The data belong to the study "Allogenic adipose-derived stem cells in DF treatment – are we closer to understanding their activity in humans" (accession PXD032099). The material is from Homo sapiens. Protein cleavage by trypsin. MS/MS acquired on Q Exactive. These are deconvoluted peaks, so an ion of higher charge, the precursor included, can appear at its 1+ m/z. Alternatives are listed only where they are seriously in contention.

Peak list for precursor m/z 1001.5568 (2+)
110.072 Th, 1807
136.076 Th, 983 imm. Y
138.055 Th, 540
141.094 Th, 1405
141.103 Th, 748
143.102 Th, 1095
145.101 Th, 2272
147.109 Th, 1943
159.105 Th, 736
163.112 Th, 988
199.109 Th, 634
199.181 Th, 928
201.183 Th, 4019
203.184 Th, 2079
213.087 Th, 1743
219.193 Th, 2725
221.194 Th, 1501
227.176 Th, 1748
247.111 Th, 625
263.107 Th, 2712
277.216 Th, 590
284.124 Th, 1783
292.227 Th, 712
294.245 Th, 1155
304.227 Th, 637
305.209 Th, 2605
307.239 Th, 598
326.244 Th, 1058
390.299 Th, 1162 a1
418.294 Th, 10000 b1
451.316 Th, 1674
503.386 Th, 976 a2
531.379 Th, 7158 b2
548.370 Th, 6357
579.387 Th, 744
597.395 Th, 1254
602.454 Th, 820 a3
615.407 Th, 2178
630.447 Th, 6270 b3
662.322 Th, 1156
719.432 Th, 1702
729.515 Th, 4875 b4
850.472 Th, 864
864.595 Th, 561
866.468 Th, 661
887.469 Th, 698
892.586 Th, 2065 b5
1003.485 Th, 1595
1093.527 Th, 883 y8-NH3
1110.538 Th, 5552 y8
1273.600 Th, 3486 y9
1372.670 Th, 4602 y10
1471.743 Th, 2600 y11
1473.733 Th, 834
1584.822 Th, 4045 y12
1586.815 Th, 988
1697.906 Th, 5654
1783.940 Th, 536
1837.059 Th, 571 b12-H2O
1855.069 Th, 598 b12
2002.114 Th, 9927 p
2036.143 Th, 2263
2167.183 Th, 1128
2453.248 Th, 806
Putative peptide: [+304.2054]-LLVVYPWTQRFFE 99%
Molecular formula: C92[13C]7H144N21[15N]O22
Error: -2.0 ppm
Share of listed intensity explained: 48%
Cleavages seen: 6 of 12
Residues whose order the peaks leave open: P6-F12